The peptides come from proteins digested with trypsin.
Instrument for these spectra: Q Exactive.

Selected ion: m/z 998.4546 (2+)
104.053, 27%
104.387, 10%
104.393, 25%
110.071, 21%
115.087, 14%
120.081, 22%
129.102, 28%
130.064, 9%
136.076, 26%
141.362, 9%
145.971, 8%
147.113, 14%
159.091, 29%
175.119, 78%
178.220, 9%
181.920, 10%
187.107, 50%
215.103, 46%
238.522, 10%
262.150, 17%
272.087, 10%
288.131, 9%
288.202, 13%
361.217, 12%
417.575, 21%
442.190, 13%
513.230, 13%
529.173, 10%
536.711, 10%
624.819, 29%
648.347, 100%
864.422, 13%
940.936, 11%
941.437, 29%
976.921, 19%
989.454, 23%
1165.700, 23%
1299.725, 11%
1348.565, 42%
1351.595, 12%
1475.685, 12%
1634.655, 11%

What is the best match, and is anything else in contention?
DVMGTEDEVRTDTWVSR (prob. 0.99)

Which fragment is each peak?
104.05: imm(M) | 159.09: imm(W) | 175.12: y1 | 187.11: a2 | 215.10: b2 | 262.15: y2 | 361.22: y3 | 624.82: y10(2+) | 648.35: y5 | 864.42: y7 | 940.94: y16(2+) | 989.45: prec-H2O(2+) | 1348.57: b12 | 1475.69: y12-NH3

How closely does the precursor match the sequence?
Calc. m/z 998.4575, error -2.9 ppm.